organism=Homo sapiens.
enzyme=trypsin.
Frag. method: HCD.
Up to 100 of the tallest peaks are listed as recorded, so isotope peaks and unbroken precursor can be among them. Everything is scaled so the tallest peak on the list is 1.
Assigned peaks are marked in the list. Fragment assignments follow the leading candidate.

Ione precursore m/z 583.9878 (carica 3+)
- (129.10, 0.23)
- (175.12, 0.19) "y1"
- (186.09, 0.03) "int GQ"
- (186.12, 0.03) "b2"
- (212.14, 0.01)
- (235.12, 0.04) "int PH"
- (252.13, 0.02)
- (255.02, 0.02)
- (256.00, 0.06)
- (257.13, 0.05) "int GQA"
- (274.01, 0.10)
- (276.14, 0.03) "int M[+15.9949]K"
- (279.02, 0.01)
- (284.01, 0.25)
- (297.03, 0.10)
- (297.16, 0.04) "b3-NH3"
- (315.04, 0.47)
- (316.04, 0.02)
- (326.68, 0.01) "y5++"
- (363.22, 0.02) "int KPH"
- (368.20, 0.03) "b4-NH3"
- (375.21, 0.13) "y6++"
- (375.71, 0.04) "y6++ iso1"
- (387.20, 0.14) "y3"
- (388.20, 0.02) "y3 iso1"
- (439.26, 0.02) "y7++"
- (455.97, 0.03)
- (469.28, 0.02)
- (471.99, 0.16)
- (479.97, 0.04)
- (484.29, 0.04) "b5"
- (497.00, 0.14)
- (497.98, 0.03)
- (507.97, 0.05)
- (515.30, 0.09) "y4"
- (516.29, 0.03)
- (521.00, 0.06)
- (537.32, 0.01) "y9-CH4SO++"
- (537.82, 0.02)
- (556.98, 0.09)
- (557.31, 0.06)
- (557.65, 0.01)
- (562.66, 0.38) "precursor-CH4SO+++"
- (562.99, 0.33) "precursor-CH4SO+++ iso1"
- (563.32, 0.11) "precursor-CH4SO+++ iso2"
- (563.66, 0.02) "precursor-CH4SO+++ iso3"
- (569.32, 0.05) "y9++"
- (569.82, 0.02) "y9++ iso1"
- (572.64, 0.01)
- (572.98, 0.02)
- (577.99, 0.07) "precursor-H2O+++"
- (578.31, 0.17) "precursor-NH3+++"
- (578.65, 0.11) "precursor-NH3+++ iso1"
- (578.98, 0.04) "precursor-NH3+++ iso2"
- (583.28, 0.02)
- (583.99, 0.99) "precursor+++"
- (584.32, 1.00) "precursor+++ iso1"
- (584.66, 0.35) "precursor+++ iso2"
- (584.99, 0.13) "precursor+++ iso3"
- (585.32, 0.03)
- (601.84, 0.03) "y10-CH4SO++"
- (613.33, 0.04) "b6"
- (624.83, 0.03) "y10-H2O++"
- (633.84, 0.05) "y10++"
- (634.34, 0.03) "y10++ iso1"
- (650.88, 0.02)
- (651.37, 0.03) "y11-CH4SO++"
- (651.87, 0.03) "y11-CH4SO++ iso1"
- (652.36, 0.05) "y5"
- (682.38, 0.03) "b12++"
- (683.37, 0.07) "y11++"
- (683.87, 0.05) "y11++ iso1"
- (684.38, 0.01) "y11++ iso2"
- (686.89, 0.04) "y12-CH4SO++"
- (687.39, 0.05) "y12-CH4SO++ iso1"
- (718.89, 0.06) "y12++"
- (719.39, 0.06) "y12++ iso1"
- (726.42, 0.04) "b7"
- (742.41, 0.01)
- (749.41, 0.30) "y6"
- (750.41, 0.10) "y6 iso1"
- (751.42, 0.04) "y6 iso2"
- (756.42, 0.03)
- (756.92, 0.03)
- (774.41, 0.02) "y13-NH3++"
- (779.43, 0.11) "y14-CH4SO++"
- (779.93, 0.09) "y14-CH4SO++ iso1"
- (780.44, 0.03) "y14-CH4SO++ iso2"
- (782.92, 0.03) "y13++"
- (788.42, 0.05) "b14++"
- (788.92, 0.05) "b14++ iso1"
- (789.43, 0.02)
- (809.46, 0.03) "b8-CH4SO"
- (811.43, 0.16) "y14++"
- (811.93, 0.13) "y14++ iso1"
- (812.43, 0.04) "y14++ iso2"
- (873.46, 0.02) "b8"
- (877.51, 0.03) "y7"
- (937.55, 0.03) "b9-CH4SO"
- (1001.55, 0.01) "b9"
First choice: KGQAVELM[+15.9949]KPHKPDR
Certainty: 99%
Calculated monoisotopic mass: 1748.9356 Da; Mass error: +3.4 ppm; Cleavages seen: 13 of 14; Neutral mass: 1748.942 Da; Stretches of unproven order: P13-D14